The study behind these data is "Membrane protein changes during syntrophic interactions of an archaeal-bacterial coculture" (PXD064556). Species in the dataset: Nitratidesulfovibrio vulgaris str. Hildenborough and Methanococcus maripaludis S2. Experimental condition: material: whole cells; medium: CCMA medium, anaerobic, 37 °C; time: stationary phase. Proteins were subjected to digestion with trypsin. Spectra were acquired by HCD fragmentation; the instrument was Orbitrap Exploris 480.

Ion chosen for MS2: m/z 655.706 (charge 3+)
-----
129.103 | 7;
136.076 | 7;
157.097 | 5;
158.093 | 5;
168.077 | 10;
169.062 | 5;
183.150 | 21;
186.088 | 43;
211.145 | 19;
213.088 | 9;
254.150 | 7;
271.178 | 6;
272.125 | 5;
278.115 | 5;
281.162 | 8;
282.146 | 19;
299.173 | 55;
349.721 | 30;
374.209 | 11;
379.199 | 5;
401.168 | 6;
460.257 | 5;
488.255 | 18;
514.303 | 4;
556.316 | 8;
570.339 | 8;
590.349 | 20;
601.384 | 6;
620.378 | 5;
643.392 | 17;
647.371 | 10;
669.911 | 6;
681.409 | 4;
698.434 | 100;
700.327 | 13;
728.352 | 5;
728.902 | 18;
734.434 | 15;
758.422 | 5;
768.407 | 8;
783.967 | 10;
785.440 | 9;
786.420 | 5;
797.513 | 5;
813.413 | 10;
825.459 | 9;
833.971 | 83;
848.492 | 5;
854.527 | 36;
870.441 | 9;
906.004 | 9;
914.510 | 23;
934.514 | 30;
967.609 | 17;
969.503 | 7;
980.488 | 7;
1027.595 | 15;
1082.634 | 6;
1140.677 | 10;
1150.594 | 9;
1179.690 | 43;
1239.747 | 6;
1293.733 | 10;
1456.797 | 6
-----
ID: QGIPLYNPDIGVPLGQRK
Confidence: almost certain, 99%
Not ruled out: none
Elemental formula: C89H145N25O25
Calculated mass: 1964.0843 Da
Intensity explained: 75%
Bonds covered: 11 of 17
Fragment ions:
| m/z | ion |
|---|---|
| 601.384 | y5 |
| 698.434 | y6 |
| 349.721 | y6^2 |
| 854.527 | y8 |
| 967.609 | y9 |
| 1082.634 | y10 |
| 1179.690 | y11 |
| 590.349 | y11^2 |
| 1293.733 | y12 |
| 647.371 | y12^2 |
| 1456.797 | y13 |
| 728.902 | y13^2 |
| 785.440 | y14^2 |
| 833.971 | y15^2 |
| 556.316 | y15^3 |
| 186.088 | b2 |
| 299.173 | b3 |
| 786.420 | b7 |
| 129.103 | y1-18 |
| 681.409 | y6-17 |
| 825.459 | y15-17^2 |
| 168.077 | b2-18 |
| 169.062 | b2-17 |
| 281.162 | b3-18 |
| 282.146 | b3-17 |
| 379.199 | b4-17 |
| 768.407 | b7-18 |
| 980.488 | b9-18 |
| 1150.594 | b11-18 |
| 158.093 | a2 |
| 271.178 | a3 |
| 183.150 | int IP-28 |
| 211.145 | int IP |
| 213.088 | int PD |
| 254.150 | int GVP |
| 278.115 | int YN |
| 374.209 | int PLY |
| 488.255 | int PLYN |
| 136.076 | Imm-Y |
Probably mixed in: VGDEVEVVILGVDPDKKR (3+), giving b2 157.097, b3 272.125, b4 401.168, y5 643.392, b7 728.352, y6 758.422, y8 914.510, y9 1027.595, y10 1140.677, y11 1239.747